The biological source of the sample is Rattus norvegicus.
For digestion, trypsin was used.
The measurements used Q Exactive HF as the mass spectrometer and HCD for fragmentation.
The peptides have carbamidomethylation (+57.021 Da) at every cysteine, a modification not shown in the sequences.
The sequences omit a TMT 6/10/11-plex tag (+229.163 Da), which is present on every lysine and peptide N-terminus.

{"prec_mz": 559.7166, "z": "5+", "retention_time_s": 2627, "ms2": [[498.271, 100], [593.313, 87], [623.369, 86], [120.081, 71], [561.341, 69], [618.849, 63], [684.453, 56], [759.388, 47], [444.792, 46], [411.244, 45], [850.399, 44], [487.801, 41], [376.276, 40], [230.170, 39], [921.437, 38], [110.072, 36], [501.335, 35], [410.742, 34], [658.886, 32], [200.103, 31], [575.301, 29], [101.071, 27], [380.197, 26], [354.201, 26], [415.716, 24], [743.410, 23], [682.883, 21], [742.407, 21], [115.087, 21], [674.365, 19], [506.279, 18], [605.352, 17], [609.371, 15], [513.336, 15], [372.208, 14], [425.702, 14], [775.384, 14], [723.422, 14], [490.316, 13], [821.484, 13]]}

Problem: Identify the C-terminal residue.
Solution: K, lysine.

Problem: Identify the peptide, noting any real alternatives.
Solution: MKGLIDEANQDFTNRINK, probability 99%

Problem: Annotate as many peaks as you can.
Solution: 623.369 b7++, 120.081 immonium F, 561.341 y7++, 618.849 y8++, 444.792 b4++, 487.801 y6++, 376.276 y1, 230.170 tag ion, 501.335 b5++, 658.886 b8++, 101.071 immonium Q, 682.883 y9++, 674.365 y9-NH3++, 490.316 y2